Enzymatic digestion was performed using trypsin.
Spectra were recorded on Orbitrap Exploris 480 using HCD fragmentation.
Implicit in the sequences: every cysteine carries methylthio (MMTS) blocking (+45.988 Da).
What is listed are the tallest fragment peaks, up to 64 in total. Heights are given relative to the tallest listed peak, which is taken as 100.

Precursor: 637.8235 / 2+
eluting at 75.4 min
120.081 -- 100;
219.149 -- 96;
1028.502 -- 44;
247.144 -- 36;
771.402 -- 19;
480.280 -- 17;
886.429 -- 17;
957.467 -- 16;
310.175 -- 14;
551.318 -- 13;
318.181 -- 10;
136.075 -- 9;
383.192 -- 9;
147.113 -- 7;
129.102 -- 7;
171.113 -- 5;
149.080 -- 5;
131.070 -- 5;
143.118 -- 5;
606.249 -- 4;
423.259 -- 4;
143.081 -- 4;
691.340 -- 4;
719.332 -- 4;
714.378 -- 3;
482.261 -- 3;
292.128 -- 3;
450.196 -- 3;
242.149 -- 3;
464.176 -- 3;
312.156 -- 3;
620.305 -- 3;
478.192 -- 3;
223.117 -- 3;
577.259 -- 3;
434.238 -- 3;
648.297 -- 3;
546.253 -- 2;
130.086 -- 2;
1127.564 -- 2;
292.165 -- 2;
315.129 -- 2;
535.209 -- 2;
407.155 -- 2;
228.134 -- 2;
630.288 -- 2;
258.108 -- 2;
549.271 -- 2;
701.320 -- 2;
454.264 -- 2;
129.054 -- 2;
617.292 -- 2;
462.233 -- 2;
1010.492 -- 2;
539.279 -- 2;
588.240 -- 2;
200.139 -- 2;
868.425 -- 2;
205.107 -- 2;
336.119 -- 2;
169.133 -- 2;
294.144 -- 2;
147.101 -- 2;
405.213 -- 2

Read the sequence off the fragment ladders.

Converting the precursor at m/z 637.8235 (2+) to neutral mass gives 1273.632 Da.

y ladder as read from the C-terminus, with water plus a proton (19.018) as the base:
y1 147.113: +128.095 = K
y2 310.175: +163.062 = Y
y3 423.259: +113.084 = L/I
y4 480.280: +57.021 = G
y5 551.318: +71.038 = A
y6 714.378: +163.060 = Y
y7 771.402: +57.024 = G
y8 886.429: +115.027 = D
y9 957.467: +71.038 = A
y10 1028.502: +71.035 = A
y11 1127.564: +99.062 = V
The whole peptide (MH+) lies 147.08 above the last y ion, matching F

Stepping through the b ions from the N-terminus, beginning from a proton (1.007):
b2 247.144: +246.137 = a gap that could be F + V
b3 318.181: +71.037 = A

The sequence assigned to this spectrum is FVAADGYAGLYK, and its computed mass is 1273.634 Da. Caveat: nothing in these steps tells L from I.

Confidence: 99%
Fragment annotation: {"120.081": "immonium F", "219.149": "a2", "1028.502": "y10", "247.144": "b2", "771.402": "y7", "480.280": "y4", "886.429": "y8", "957.467": "y9", "310.175": "y2", "551.318": "y5", "318.181": "b3", "136.075": "immonium Y", "147.113": "y1", "129.102": "y1-H2O", "171.113": "int. VA", "143.118": "int. VA-CO", "423.259": "y3", "143.081": "int. AA", "714.378": "y6", "292.128": "int. GYA", "242.149": "int. VAA", "130.086": "y1-NH3", "1127.564": "y11", "292.165": "y2-H2O", "315.129": "int. AADG", "407.155": "int. ADGY", "258.108": "int. AAD", "1010.492": "y10-H2O", "868.425": "y8-H2O", "336.119": "int. DGY", "405.213": "int. YAGL"}